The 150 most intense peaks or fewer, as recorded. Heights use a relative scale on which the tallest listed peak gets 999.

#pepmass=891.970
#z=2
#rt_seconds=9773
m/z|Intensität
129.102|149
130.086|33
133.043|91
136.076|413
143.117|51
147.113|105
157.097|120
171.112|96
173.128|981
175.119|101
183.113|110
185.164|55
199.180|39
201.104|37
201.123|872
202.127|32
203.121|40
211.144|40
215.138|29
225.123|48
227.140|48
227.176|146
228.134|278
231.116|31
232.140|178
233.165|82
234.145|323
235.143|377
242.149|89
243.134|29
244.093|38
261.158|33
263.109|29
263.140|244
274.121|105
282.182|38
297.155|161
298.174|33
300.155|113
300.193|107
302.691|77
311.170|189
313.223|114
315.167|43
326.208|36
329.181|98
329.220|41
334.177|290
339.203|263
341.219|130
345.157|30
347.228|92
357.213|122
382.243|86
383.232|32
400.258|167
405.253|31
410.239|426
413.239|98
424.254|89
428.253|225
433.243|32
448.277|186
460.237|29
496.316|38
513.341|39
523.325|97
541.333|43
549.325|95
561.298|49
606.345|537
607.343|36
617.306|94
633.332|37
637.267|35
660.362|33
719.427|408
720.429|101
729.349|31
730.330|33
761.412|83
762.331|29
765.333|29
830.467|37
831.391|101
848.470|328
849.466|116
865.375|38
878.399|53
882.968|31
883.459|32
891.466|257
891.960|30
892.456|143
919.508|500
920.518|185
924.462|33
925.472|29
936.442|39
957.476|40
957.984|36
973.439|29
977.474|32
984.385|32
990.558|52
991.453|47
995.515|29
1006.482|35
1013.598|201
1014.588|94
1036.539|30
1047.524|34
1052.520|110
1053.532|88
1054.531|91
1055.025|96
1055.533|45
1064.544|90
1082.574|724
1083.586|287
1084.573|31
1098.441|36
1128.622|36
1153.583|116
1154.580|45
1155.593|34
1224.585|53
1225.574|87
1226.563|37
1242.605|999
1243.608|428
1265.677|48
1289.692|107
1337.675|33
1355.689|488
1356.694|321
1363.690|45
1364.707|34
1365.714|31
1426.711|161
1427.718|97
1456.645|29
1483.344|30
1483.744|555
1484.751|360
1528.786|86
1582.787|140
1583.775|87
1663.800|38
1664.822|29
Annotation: 147.11 -> y1 +K; 234.15 -> y2 +S; 347.23 -> y3 +I; 448.28 -> y4 +T; 549.33 -> y5 +T; 606.35 -> y6 +G; 719.43 -> y7 +L; 848.47 -> y8 +E; 919.51 -> y9 +A; 1082.57 -> y10 +Y; 1242.61 -> y11 +C[+57.0215]; 1355.69 -> y12 +L; 1426.71 -> y13 +A; 1483.74 -> y14 +G; 201.12 -> b2 +SI; 300.19 -> b3 +V; 357.21 -> b4 +G; 428.25 -> b5 +A; 541.33 -> b6 +L; 129.10 -> y1-H2O; 130.09 -> y1-NH3; 329.22 -> y3-H2O; 830.47 -> y8-H2O; 1224.59 -> y11-H2O; 1225.57 -> y11-NH3; 1337.68 -> y12-H2O; 183.11 -> b2-H2O; 282.18 -> b3-H2O; 339.20 -> b4-H2O; 410.24 -> b5-H2O; 523.33 -> b6-H2O; 173.13 -> a2; 400.26 -> a5; 513.34 -> a6; 882.97 -> prec-H2O 2+; 883.46 -> prec-NH3 2+; 143.12 -> internal LG-CO; 157.10 -> internal VG; 171.11 -> internal LG; 215.14 -> internal TI; 225.12 -> internal EL-H2O; 228.13 -> internal VGA; 242.15 -> internal GAL; 243.13 -> internal EL; 274.12 -> internal LC[+57.0215]; 300.16 -> internal ELG; 341.22 -> internal IVGA; 345.16 -> internal ALC[+57.0215]; 133.04 -> immonium C(cam); 136.08 -> immonium Y; 202.13 -> b2 isotope; 720.43 -> y7 isotope; 849.47 -> y8 isotope; 920.52 -> y9 isotope; 1083.59 -> y10 isotope; 1243.61 -> y11 isotope; 1356.69 -> y12 isotope; 1427.72 -> y13 isotope; 1484.75 -> y14 isotope
Candidate: SIVGALC[+57.0215]YAELGTTISK
How sure: 99%
Could also be: -
Formula: C78H131N19O26S
Calculated mass: 1781.9233 Da
Observed mass: 1781.925 Da

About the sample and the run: The biological source of the sample is Homo sapiens. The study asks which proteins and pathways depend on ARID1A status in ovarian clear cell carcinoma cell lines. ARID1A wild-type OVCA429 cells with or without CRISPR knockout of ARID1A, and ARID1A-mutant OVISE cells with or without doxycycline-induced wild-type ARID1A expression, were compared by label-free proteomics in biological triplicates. Sample conditions: strain: OVISE; material: cultured cells; genotype: ARID1A mutant with tet-inducible wild-type ARID1A; treatment: vehicle (DMSO); time: 96 h; medium: RPMI 1640 with 10% fetal calf serum. Fragmentation type: HCD.